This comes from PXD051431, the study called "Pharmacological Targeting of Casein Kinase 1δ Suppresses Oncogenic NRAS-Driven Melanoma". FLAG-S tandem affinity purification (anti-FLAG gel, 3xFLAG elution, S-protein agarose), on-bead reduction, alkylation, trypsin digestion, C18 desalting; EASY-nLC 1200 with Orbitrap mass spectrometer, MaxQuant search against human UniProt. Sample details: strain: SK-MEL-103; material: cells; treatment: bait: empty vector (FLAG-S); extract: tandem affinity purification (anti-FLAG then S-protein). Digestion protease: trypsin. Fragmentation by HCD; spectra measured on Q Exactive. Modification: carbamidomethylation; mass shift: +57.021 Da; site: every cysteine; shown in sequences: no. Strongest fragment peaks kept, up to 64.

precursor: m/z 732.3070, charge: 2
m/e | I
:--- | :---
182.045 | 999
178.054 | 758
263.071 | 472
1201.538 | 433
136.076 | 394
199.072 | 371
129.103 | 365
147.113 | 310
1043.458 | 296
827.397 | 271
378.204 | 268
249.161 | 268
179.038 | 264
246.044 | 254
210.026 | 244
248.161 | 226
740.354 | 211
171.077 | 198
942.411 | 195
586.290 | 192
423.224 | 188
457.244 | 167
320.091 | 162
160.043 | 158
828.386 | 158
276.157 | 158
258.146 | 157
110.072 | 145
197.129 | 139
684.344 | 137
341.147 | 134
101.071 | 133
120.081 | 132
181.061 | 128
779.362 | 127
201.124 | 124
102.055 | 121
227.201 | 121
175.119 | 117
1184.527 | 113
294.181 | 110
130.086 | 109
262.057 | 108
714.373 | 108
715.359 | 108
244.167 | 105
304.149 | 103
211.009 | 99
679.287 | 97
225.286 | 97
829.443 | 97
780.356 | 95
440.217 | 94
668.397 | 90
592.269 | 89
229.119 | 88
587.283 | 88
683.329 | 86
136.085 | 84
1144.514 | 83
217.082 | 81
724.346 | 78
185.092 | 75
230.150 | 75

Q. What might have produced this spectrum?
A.
#1 DM(ox)GTTDSGPYFEK	confident, 99%

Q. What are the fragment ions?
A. y1 (147.113) | y2 (276.157) | y3 (423.224) | y4 (586.290) | y5 (683.329) | y6 (740.354) | y7 (827.397) | y8 (942.411) | y9 (1043.458) | y10 (1144.514) | y11 (1201.538) | b2 (263.071) | b3 (320.091) | y1-H2O (129.103) | y1-NH3 (130.086) | y2-H2O (258.146) | y11-NH3 (1184.527) | y11-H2O^2 (592.269) | b2-CH4SO (199.072) | immonium E (102.055) | immonium F (120.081) | immonium Y (136.076)

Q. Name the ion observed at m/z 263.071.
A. It is b2 at m/z 263.071: the first 2 residues (DM), charge 1+.

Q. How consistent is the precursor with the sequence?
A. With a calculated m/z of 732.3034, the error comes to +4.9 ppm.

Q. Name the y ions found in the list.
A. y1, y2, y3, y4, y5, y6, y7, y8, y9, y10 and y11.